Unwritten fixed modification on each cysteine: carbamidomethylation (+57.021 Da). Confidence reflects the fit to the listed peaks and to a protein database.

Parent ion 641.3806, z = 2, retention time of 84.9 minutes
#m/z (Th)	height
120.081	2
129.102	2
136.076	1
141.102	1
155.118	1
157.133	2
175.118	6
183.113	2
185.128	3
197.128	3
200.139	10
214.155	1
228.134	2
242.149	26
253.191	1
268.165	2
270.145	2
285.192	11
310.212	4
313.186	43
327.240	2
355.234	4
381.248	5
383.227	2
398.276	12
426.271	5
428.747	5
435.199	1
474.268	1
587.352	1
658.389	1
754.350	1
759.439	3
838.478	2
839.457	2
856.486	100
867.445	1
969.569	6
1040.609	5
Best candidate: AGLAIPTAILADR [99%]
PTMs: none; Formula: C57H100N16O17; Monoisotopic mass: 1280.7452 Da; Precursor mass error: +1.1 ppm; Explained intensity: 85%; Cleavages seen: 8 of 12; From protein: Glycosyltransferase (AXG93_673s1340, A0A176WIL1); Protein positions: 121-133; Observed mass: 1280.747 Da; Residues the ladder does not order: A1-L3, L10-D12
Annotated peaks: 856.486 -> y8, 313.186 -> b4, 242.149 -> b3, 398.276 -> a5, 285.192 -> a4, 969.569 -> y9, 175.118 -> y1, 1040.609 -> y10, 428.747 -> y8++, 426.271 -> b5, 355.234 -> internal GLAI, 759.439 -> y7, 185.128 -> internal LA, 838.478 -> y8-H2O, 157.133 -> internal LA-CO, 270.145 -> internal PTA, 383.227 -> internal AIPT, 839.457 -> y8-NH3, 658.389 -> y6, 214.155 -> a3, 587.352 -> y5, 474.268 -> y4

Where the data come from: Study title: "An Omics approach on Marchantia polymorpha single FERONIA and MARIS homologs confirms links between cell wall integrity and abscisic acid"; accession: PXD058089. Sample from Marchantia polymorpha. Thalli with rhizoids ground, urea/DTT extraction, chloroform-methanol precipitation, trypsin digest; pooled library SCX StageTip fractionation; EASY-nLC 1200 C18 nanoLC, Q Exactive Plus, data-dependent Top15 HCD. Recorded for this sample: run type: fraction series; material: thallus with rhizoids; pooled conditions: Tak-1, Tak-2, Mpfer-1, Mpmri-1; extract: strong cation exchange fractionation; fraction: SCX fraction 7. The peptides come from proteins digested with trypsin. Instrument = Q Exactive Plus; fragmentation = HCD.